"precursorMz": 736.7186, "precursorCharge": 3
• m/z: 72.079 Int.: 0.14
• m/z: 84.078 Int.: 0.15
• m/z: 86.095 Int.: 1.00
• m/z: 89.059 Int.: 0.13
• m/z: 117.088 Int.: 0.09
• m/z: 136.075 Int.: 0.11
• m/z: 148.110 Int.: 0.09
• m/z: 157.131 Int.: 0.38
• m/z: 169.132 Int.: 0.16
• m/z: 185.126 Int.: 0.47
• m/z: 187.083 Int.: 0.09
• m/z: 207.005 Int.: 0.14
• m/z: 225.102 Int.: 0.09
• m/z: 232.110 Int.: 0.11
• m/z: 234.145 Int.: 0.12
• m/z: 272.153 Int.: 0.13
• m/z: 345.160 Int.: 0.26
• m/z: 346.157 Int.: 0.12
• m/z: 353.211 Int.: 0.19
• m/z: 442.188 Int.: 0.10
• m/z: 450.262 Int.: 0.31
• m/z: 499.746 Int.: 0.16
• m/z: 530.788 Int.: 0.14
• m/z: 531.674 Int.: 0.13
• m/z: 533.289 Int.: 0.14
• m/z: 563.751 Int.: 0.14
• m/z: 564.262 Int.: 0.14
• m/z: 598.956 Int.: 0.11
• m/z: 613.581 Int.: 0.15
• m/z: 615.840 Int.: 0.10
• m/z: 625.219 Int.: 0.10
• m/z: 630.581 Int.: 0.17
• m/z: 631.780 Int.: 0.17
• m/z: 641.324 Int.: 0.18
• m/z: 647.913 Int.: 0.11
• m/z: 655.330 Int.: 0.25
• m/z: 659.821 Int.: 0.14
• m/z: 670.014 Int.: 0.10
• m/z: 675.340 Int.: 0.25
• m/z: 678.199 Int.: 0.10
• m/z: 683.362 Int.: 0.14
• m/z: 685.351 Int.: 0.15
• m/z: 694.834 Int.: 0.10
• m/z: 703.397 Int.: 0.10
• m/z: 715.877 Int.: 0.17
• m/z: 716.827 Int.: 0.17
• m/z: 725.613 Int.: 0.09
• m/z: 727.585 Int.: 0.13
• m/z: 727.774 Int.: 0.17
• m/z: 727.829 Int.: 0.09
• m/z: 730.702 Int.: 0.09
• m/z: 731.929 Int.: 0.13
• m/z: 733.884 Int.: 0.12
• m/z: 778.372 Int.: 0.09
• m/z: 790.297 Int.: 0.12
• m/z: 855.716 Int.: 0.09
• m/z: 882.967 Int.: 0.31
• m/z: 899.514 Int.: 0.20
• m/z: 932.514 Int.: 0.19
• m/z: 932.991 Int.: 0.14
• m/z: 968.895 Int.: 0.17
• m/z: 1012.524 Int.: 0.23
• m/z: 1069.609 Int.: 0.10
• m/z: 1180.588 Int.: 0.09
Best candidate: LAC[Carbamidomethyl]VNWVSHLEPVVAEGLSK (prob. 90%)
Chemical formula: C99H158N26O29S
Monoisotopic mass: 2207.1409 Da
Precursor mass error: -3.1 ppm
Share of listed intensity explained: 42%
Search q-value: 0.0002
Order not shown by the fragments: L1-A2, N5-V7, S8-L10, P12-V13, V14-A15, E16-L18, S19-K20
Peak identities:
• m/z: 72.079 Int.: 0.14 "imm(V)"
• m/z: 84.078 Int.: 0.15 "n/a"
• m/z: 86.095 Int.: 1.00 "imm(L/I)"
• m/z: 89.059 Int.: 0.13 "n/a"
• m/z: 117.088 Int.: 0.09 "n/a"
• m/z: 136.075 Int.: 0.11 "n/a"
• m/z: 148.110 Int.: 0.09 "n/a"
• m/z: 157.131 Int.: 0.38 "a2+"
• m/z: 169.132 Int.: 0.16 "n/a"
• m/z: 185.126 Int.: 0.47 "b2+"
• m/z: 187.083 Int.: 0.09 "n/a"
• m/z: 207.005 Int.: 0.14 "n/a"
• m/z: 225.102 Int.: 0.09 "n/a"
• m/z: 232.110 Int.: 0.11 "n/a"
• m/z: 234.145 Int.: 0.12 "y2+"
• m/z: 272.153 Int.: 0.13 "n/a"
• m/z: 345.160 Int.: 0.26 "b3+"
• m/z: 346.157 Int.: 0.12 "n/a"
• m/z: 353.211 Int.: 0.19 "n/a"
• m/z: 442.188 Int.: 0.10 "n/a"
• m/z: 450.262 Int.: 0.31 "y9++"
• m/z: 499.746 Int.: 0.16 "n/a"
• m/z: 530.788 Int.: 0.14 "n/a"
• m/z: 531.674 Int.: 0.13 "n/a"
• m/z: 533.289 Int.: 0.14 "y5+"
• m/z: 563.751 Int.: 0.14 "n/a"
• m/z: 564.262 Int.: 0.14 "n/a"
• m/z: 598.956 Int.: 0.11 "n/a"
• m/z: 613.581 Int.: 0.15 "n/a"
• m/z: 615.840 Int.: 0.10 "n/a"
• m/z: 625.219 Int.: 0.10 "n/a"
• m/z: 630.581 Int.: 0.17 "n/a"
• m/z: 631.780 Int.: 0.17 "n/a"
• m/z: 641.324 Int.: 0.18 "n/a"
• m/z: 647.913 Int.: 0.11 "n/a"
• m/z: 655.330 Int.: 0.25 "b11++"
• m/z: 659.821 Int.: 0.14 "n/a"
• m/z: 670.014 Int.: 0.10 "n/a"
• m/z: 675.340 Int.: 0.25 "n/a"
• m/z: 678.199 Int.: 0.10 "n/a"
• m/z: 683.362 Int.: 0.14 "y13++"
• m/z: 685.351 Int.: 0.15 "n/a"
• m/z: 694.834 Int.: 0.10 "b12-H2O++"
• m/z: 703.397 Int.: 0.10 "y7+"
• m/z: 715.877 Int.: 0.17 "n/a"
• m/z: 716.827 Int.: 0.17 "n/a"
• m/z: 725.613 Int.: 0.09 "n/a"
• m/z: 727.585 Int.: 0.13 "n/a"
• m/z: 727.774 Int.: 0.17 "n/a"
• m/z: 727.829 Int.: 0.09 "n/a"
• m/z: 730.702 Int.: 0.09 "n/a"
• m/z: 731.929 Int.: 0.13 "n/a"
• m/z: 733.884 Int.: 0.12 "n/a"
• m/z: 778.372 Int.: 0.09 "n/a"
• m/z: 790.297 Int.: 0.12 "n/a"
• m/z: 855.716 Int.: 0.09 "n/a"
• m/z: 882.967 Int.: 0.31 "y16++"
• m/z: 899.514 Int.: 0.20 "y9+"
• m/z: 932.514 Int.: 0.19 "y17++"
• m/z: 932.991 Int.: 0.14 "n/a"
• m/z: 968.895 Int.: 0.17 "n/a"
• m/z: 1012.524 Int.: 0.23 "y18++"
• m/z: 1069.609 Int.: 0.10 "n/a"
• m/z: 1180.588 Int.: 0.09 "b10+"

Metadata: This one is from Morus alba. Recorded for this sample: material: suspension culture cells; extract: total protein, phenol extraction, tryptic digest; time: 24 h. Enzyme: trypsin. Mass spectrometer: 6550 iFunnel Q-TOF LC/MS. Fragmentation method: CID.